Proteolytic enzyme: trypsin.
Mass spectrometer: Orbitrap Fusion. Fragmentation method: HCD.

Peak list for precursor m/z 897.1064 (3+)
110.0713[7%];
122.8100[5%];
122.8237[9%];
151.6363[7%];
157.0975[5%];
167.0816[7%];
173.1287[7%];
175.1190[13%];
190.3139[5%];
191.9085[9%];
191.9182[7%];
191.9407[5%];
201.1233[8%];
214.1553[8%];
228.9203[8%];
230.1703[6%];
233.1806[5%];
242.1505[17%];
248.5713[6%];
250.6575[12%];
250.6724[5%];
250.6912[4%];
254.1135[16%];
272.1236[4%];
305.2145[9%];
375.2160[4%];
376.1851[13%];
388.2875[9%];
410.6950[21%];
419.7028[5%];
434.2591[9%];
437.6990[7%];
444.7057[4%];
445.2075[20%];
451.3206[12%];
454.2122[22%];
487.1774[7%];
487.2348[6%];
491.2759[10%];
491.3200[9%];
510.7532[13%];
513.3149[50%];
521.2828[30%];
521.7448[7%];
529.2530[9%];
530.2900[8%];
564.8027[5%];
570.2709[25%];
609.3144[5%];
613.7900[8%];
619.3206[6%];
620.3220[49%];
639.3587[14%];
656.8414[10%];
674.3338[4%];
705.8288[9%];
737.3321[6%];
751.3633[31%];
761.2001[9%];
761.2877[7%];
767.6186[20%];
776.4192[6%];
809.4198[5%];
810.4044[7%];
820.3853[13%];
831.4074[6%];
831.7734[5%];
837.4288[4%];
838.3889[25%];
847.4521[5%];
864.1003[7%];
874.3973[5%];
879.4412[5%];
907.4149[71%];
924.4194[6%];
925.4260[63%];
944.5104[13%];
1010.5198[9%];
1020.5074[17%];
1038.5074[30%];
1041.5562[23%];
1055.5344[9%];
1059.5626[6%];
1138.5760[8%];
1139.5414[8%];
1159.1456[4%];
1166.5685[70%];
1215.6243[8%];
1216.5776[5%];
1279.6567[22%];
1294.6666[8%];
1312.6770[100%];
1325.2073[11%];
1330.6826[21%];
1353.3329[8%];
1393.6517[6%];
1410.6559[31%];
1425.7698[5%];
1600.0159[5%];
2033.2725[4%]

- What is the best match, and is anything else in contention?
  [+304.2071]-EADMSSIQIPSSPPAHGS[+79.9663]PQLR
Assignment confidence: almost certain

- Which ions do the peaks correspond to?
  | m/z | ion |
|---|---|
| 110.0713 | imm H |
| 173.1287 | internal SI-CO |
| 175.1190 | y1 |
| 201.1233 | internal SI |
| 214.1553 | internal IQ-CO |
| 242.1505 | internal IQ |
| 254.1135 | internal PSS-H2O |
| 272.1236 | internal PSS |
| 305.2145 | tag ion |
| 434.2591 | b1 |
| 437.6990 | y7++ |
| 513.3149 | y4 |
| 521.2828 | y10-H3PO4++ |
| 521.7448 | y9++ |
| 564.8027 | y11-H3PO4++ |
| 570.2709 | y10++ |
| 613.7900 | y11++ |
| 620.3220 | b3 |
| 639.3587 | y6-H3PO4 |
| 656.8414 | y13-H3PO4++ |
| 705.8288 | y13++ |
| 737.3321 | y6 |
| 751.3633 | b4 |
| 776.4192 | y7-H3PO4 |
| 810.4044 | a5 |
| 820.3853 | b5-H2O |
| 838.3889 | b5 |
| 847.4521 | y8-H3PO4 |
| 874.3973 | y7 |
| 907.4149 | b6-H2O |
| 925.4260 | b6 |
| 944.5104 | y9-H3PO4 |
| 1010.5198 | a7 |
| 1020.5074 | b7-H2O |
| 1038.5074 | b7 |
| 1041.5562 | y10-H3PO4 |
| 1138.5760 | a8 |
| 1139.5414 | y10 |
| 1166.5685 | b8 |
| 1215.6243 | y12-H3PO4 |
| 1279.6567 | b9 |
| 1312.6770 | y13-H3PO4 |
| 1410.6559 | y13 |
| 1425.7698 | y14-H3PO4 |

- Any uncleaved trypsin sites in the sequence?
  None.

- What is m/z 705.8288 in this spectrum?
  The ion y13++ accounts for m/z 705.8288: the last 13 residues (PSSPPAHGSPQLR), charge 2+.

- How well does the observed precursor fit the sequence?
  From the calculated m/z, 897.1041, an error of +2.6 ppm follows.